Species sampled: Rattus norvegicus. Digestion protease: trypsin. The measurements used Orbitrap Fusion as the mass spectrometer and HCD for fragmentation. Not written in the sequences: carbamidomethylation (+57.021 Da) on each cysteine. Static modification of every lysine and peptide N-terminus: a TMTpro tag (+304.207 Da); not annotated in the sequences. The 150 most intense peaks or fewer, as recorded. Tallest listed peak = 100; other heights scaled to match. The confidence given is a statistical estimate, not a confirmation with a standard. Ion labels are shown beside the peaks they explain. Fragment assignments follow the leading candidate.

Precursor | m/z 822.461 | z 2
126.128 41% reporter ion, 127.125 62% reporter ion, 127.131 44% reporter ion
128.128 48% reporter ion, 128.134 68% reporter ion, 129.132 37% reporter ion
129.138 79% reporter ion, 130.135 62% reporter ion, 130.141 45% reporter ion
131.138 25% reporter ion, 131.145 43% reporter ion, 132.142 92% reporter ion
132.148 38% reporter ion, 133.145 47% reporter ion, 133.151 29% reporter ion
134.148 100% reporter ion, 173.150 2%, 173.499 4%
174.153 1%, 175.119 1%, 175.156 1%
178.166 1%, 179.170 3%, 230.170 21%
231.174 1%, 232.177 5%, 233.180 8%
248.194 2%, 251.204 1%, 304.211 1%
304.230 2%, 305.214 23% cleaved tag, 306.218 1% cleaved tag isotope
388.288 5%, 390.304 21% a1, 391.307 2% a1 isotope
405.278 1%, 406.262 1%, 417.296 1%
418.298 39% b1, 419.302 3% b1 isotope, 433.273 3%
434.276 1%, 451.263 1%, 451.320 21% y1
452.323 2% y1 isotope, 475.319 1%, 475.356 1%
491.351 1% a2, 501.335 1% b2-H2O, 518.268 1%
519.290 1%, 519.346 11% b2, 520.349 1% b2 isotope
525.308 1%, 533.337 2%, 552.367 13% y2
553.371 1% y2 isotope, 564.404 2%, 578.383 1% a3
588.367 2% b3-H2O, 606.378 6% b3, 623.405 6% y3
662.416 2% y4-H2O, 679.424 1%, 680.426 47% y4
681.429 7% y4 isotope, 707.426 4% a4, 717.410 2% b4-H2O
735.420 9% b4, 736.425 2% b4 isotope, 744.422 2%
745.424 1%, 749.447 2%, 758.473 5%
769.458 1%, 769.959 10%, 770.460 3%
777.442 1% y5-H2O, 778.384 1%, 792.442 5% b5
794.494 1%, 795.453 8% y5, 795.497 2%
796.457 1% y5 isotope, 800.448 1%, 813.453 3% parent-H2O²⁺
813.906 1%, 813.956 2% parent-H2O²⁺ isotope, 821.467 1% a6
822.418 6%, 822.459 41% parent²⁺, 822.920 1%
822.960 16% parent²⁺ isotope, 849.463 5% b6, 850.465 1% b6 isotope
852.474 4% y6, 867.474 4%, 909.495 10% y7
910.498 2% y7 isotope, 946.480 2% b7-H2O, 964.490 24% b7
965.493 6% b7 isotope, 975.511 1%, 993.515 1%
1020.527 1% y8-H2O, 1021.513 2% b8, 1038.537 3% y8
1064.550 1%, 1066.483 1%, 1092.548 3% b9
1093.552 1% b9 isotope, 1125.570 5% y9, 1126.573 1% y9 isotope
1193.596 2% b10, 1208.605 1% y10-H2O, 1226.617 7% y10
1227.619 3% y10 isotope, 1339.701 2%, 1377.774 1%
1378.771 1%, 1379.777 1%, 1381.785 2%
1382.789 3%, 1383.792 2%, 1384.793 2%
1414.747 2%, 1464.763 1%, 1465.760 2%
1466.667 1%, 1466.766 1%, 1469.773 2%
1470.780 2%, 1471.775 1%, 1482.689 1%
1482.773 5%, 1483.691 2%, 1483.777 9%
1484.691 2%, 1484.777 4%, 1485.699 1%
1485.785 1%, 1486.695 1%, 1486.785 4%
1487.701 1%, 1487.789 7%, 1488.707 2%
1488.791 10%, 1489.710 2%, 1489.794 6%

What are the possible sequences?
ITSEGGDGATK
Estimated confidence: very high, 99%
Probably mixed in: NCAQFVTGSQAR [z=2] - y1 175.119, y5 518.268, b4 778.384, y9 993.515, y10 1064.550